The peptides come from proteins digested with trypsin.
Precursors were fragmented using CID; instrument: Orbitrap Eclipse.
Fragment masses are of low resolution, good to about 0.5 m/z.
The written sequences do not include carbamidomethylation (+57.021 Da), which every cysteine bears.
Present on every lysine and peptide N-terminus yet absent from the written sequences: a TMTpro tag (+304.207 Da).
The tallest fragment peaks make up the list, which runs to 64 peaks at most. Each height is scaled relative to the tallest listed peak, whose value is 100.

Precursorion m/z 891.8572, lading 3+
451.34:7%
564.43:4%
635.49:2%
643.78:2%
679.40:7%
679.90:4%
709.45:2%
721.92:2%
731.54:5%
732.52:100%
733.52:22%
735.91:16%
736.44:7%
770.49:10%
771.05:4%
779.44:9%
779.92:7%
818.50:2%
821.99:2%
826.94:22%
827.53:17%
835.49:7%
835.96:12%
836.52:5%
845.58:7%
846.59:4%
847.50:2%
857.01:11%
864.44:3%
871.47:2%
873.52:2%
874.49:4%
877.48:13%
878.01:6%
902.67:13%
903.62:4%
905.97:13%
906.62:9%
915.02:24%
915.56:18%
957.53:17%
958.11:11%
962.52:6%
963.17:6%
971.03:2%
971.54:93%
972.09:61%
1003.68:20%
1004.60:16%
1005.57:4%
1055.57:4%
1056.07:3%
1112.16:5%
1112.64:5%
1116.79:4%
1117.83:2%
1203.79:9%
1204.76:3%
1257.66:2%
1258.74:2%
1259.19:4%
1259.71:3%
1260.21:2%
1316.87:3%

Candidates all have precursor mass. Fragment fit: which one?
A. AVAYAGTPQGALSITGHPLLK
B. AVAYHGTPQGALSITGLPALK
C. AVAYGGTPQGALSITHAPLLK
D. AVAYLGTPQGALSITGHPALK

Choice B, AVAYHGTPQGALSITGLPALK. Matches (b and y ions) = 6 for A, 21 for B, 8 for C and 9 for D.

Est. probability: 99%
Identified fragments: 732.52 (y4); 971.54 (b17^2+); 915.02 (b16^2+ or y16^2+); 733.52 (y4 13C); 1003.68 (y7); 735.91 (b12^2+); 902.67 (y6); 835.96 (b14^2+ or y14^2+); 770.49 (b13-H2O^2+); 779.44 (b13^2+); 1203.79 (y9); 845.58 (y5); 451.34 (y1); 679.40 (b11^2+); 1112.16 (b20^2+); 1116.79 (y8); 564.43 (y2); 1316.87 (y10); 1204.76 (y9 13C); 635.49 (y3); 709.45 (b4); 818.50 (a5); 1117.83 (y8 13C)